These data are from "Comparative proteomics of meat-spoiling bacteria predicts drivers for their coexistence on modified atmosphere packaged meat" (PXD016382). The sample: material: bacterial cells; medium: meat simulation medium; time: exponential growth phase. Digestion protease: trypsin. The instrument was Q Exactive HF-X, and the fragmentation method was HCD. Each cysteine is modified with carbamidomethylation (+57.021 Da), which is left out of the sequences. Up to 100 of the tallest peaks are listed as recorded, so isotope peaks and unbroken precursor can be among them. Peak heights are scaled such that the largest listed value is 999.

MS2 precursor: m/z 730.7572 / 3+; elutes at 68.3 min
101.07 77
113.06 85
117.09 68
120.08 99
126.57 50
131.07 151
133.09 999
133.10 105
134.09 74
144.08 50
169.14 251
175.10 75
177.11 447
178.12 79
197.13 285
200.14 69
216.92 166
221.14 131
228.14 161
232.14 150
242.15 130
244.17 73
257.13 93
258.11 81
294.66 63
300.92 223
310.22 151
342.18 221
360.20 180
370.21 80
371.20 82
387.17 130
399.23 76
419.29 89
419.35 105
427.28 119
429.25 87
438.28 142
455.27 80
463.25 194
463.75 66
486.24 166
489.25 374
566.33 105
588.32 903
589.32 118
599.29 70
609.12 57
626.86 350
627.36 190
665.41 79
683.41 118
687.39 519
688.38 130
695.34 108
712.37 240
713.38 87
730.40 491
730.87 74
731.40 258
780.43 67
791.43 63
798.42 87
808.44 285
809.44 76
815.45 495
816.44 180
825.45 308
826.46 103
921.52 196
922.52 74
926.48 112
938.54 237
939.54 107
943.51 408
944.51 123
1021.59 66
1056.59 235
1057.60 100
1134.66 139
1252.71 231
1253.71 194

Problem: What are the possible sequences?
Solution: {"INNIQEILPVLQQVVEQGR": 0.99}

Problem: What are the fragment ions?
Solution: 101.07 imm Q, 169.14 int. PV-CO, 197.13 int. PV, 200.14 a2, 228.14 b2, 232.14 y2, 242.15 int. IQ, 257.13 int. QQ, 258.11 int. QE, 294.66 y5 2+, 310.22 int. LPV, 342.18 b3, 360.20 y3, 370.21 int. LQQ, 371.20 int. IQE, 399.23 y7-H2O 2+, 427.28 a4, 455.27 b4, 463.25 y8-H2O 2+, 463.75 y8-H2O 2+ M+1, 489.25 y4, 566.33 int. PVLQQ, 588.32 y5, 589.32 y5 M+1, 626.86 y11 2+, 627.36 y11 2+ M+1, 683.41 y12 2+, 687.39 y6, 695.34 b6-NH3, 712.37 b6, 798.42 y7-NH3, 808.44 b7-NH3, 809.44 b7-NH3 M+1, 815.45 y7, 825.45 b7, 826.46 b7 M+1, 921.52 b8-NH3, 922.52 b8-NH3 M+1, 926.48 y8-NH3, 938.54 b8, 939.54 b8 M+1, 943.51 y8, 944.51 y8 M+1, 1056.59 y9, 1057.60 y9 M+1, 1134.66 b10, 1252.71 y11, 1253.71 y11 M+1

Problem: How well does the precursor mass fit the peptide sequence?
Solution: We calculate m/z 730.7462, so the error is +15.0 ppm.

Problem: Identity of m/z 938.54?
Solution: The m/z 938.54 peak is b8, meaning the first 8 residues (INNIQEIL), charge 1+.